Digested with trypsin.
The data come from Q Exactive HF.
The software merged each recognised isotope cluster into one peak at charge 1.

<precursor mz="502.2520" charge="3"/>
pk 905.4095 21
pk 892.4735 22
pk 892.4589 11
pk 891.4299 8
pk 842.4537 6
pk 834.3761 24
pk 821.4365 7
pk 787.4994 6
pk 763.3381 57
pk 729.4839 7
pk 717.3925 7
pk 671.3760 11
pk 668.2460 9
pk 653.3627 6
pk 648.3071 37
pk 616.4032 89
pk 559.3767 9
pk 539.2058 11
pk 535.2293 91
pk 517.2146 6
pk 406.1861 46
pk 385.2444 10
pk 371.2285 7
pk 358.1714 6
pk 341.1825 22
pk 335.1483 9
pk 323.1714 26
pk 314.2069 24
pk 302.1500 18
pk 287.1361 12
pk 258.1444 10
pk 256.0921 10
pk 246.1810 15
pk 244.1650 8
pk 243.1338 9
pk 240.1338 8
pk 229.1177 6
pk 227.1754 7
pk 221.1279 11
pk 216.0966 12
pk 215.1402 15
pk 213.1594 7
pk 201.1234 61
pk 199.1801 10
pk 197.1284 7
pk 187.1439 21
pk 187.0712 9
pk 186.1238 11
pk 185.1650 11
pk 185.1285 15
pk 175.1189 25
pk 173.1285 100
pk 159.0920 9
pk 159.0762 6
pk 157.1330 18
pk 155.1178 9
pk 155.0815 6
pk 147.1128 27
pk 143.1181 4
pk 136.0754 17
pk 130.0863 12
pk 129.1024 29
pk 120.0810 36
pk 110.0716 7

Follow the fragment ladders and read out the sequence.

From precursor m/z 502.2520 and charge 3+, the neutral mass comes to 1503.734 Da.

y series, read from the C-terminus, beginning at water plus a proton (19.018):
y1 175.1189: +156.1011 = R
y2 335.1483: +160.0294 = C(+57.02)
y3 406.1861: +71.0378 = A
y4 535.2293: +129.0432 = E
y5 648.3071: +113.0778 = L/I
y6 763.3381: +115.0310 = D
y7 834.3761: +71.0380 = A
y8 905.4095: +71.0334 = A
From the final y ion to the whole peptide (MH+): 599.33 = an unresolved gap

b ladder, read from the N-terminal end, beginning with a proton (1.007):
b2 201.1234: +200.1161 = tentatively L/I + S, or T + V, order unknown
b3 314.2069: +113.0835 = L/I
b4 385.2444: +71.0375 = A
b? 671.3760: +286.1316 = an unresolved gap

The complement of y 905.4095 lies 215.09 from b 385.2444: tentatively N + T, or Q + S, order unknown

What the steps support is [gap 200.1161]LA[gap 215.09]AADLEAC[+57.0215]R; they leave the rest open. L is written for L/I.

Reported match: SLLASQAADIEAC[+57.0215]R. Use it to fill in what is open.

200.1161 = SL (calculated 200.116)
215.09 = SQ (calculated 215.091)
The whole peptide comes to 1503.735 Da, against 1503.734 measured.

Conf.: very high
Annotation: int LA-CO 157.1330, int AS 159.0762, a2+ 173.1285, y1+ 175.1189, int LA 185.1285, int AD 187.0712, int LL-CO 199.1801, b2+ 201.1234, int IE-CO 215.1402, int SQ 216.0966, int LL 227.1754, int DI 229.1177, int IE 243.1338, int ASQ 287.1361, b3+ 314.2069, y2+ 335.1483, int ASQA 358.1714, b4+ 385.2444, y3+ 406.1861, y4-H2O+ 517.2146, y4+ 535.2293, y5+ 648.3071, b7-H2O+ 653.3627, b7+ 671.3760, y6+ 763.3381, y7+ 834.3761, y8+ 905.4095